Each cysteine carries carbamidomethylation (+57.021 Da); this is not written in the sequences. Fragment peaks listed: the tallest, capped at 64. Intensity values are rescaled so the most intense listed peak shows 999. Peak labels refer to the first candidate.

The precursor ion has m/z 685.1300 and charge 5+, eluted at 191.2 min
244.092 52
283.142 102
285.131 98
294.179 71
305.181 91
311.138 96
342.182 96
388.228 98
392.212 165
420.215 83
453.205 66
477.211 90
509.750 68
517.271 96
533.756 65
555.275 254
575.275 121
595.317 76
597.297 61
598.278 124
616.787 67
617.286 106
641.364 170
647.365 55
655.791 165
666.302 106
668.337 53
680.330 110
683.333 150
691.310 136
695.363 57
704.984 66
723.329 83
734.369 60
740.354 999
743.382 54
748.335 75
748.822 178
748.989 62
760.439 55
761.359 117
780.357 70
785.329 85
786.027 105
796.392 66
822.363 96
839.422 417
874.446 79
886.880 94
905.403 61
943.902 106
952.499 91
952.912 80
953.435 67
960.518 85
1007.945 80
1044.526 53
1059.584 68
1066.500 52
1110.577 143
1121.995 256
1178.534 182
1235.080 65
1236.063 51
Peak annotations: y3 +TGK (305.18), y4 +S (392.21), y5 +Y (555.28), y6 +Q (683.33), y7 +G (740.35), y8 +V (839.42), y8^2 (420.22), y9 +L (952.50), b2 +FH (285.13), b6 (785.33), b8^2 +PA (477.21), b9 +L (1066.50), b9^2 (533.76), b10^2 +E (598.28), b11^2 +D (655.79), b12^2 +A (691.31), b13^2 +D (748.82), b14^2 +F (822.36), b15^2 +E (886.88), b16^2 +N (943.90), b17^2 +K (1007.95), b19^2 +PM (1122.00), b19^3 (748.34), b20^2 +I (1178.53), b20^3 (786.03), b21^2 +L (1235.08), y6-17 (666.30), y7-17 (723.33), internal-EN (244.09), internal-PMI (342.18)
Top candidate: FHEFHSPALEDADFENKPMILLVGQYSTGK isolated at M+1 (probable)
Modified residues: none; Formula: C156H230N38O47S; Backbone bonds with an ion: 21 of 29; Source protein: EH domain-containing protein 4 (EHD4, Q9H223); Measured neutral mass: 3420.614 Da (M+1 peak); Order not shown by the fragments: F1-H2, E3-S6, P7-A8, P18-M19, T28-K30

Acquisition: Sample source (organism): Homo sapiens. Recorded for this sample: material: glioblastoma cell line cells. Spectra were acquired by HCD fragmentation.